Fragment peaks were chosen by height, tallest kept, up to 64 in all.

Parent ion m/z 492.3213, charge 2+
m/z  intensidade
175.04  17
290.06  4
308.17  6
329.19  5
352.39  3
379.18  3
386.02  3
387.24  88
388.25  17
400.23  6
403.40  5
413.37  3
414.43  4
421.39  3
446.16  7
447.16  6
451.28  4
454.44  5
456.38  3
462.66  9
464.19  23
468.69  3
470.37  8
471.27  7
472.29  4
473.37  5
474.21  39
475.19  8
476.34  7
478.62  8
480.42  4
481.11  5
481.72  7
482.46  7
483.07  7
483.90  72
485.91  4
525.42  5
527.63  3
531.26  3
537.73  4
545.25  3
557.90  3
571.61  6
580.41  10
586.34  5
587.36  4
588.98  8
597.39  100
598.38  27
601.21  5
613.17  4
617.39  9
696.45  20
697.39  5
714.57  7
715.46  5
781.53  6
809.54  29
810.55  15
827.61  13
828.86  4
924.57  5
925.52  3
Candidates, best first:
  RLIVDVIR - very likely
  (+42.01)-VSRVLVLR - long shot
Modifications: none
Calculated mass: 982.6287 Da
Residues whose order the peaks leave open: I3-V4
Fragment annotation (best match):
- 597.39: b5
- 387.24: y3
- 809.54: b7
- 598.38: b5 isotope
- 464.19: b4-18
- 696.45: b6
- 388.25: y3 isotope
- 175.04: y1
- 810.55: b7 isotope
- 827.61: y7
- 580.41: b5-17
- 714.57: y6
- 482.46: b4

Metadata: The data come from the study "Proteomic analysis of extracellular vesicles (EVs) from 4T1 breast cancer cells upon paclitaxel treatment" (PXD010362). The analysed material came from Mus musculus. Sample conditions: strain: 4T1; material: extracellular vesicles; treatment: paclitaxel; time: 72 h; medium: EV-depleted medium with 5% FBS. Spectra were acquired on LTQ Orbitrap Elite. Expect fragment mass errors of up to 0.5 m/z.